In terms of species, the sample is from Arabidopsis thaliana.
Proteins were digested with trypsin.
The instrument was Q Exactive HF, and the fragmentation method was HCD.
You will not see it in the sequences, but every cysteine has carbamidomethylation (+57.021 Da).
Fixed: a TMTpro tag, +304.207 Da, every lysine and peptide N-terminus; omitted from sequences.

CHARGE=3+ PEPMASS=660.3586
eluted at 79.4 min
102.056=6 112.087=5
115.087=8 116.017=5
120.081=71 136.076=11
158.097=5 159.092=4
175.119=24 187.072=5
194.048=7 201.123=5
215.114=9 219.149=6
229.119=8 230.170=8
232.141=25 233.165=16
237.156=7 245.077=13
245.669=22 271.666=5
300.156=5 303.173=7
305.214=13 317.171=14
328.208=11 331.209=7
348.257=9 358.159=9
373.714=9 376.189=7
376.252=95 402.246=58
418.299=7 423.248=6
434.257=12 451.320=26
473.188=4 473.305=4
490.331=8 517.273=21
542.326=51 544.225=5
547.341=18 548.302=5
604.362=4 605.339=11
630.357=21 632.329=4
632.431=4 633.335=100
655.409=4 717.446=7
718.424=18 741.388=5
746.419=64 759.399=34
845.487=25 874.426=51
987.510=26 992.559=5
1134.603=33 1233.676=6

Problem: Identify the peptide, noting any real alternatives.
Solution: APCIVFIDEIDAVGR, secure, 99%

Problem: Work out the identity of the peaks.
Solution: 102.056 imm E; 112.087 imm R-17; 120.081 imm F; 175.119 y1; 187.072 internal DA; 201.123 internal ID-28; 215.114 y2-17; 229.119 internal ID; 232.141 y2; 245.077 internal DE; 300.156 internal IDA; 305.214 cleaved tag; 331.209 y3; 348.257 a1; 358.159 internal IDE; 376.189 internal FID; 376.252 b1; 402.246 y4; 473.188 internal DEID; 473.305 b2; 517.273 y5; 605.339 a3; 630.357 y6; 633.335 b3; 718.424 a4; 741.388 y7-18; 746.419 b4; 759.399 y7; 845.487 b5; 874.426 y8; 987.510 y9; 992.559 b6

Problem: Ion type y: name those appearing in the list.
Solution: y1, y2, y3, y4, y5, y6, y7, y8 and y9.

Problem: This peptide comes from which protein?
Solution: ATP-dependent zinc metalloprotease FTSH 5, chloroplastic (FTSH5, Q9FH02), residues 342 to 356 (not unique: other genes encoding it, 5).

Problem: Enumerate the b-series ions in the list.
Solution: b1, b2, b3, b4, b5 and b6.